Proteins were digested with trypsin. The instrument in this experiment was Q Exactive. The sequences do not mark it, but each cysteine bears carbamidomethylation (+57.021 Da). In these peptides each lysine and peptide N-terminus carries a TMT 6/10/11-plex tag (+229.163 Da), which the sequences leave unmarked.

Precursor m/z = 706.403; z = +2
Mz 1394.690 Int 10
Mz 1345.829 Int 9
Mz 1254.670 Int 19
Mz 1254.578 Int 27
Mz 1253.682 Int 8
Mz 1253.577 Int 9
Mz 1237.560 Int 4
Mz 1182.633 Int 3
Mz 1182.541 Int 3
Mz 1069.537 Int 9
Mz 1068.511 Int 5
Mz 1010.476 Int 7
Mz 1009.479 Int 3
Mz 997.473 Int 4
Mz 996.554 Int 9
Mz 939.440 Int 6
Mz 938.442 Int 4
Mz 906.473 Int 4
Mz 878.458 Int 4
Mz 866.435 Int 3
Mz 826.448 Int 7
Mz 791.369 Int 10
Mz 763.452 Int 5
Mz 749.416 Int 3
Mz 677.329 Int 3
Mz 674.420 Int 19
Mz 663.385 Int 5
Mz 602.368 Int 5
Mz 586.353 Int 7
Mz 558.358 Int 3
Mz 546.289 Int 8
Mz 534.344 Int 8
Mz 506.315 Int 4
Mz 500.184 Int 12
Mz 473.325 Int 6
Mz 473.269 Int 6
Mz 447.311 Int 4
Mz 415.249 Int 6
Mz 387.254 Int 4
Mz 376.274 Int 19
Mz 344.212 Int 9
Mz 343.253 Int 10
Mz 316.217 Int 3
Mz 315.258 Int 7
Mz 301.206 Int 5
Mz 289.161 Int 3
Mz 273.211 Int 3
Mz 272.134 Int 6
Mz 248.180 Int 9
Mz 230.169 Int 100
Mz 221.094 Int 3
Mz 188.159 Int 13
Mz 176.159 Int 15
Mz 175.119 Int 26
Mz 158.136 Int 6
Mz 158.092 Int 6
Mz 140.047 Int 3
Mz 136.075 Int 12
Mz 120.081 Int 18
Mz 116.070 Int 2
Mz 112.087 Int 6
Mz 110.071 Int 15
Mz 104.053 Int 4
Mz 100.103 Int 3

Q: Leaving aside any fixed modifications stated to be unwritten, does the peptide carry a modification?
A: No, nothing to report.

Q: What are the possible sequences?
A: WGLYESAK
Estimated probability: 0.99

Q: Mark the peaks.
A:
136.075: Imm-Y
230.169: tag ion
376.274: y_1
447.311: y_2
473.269: b_2
534.344: y_3
558.358: a_3
586.353: b_3
663.385: y_4
749.416: b_4
826.448: y_5
878.458: b_5
996.554: y_7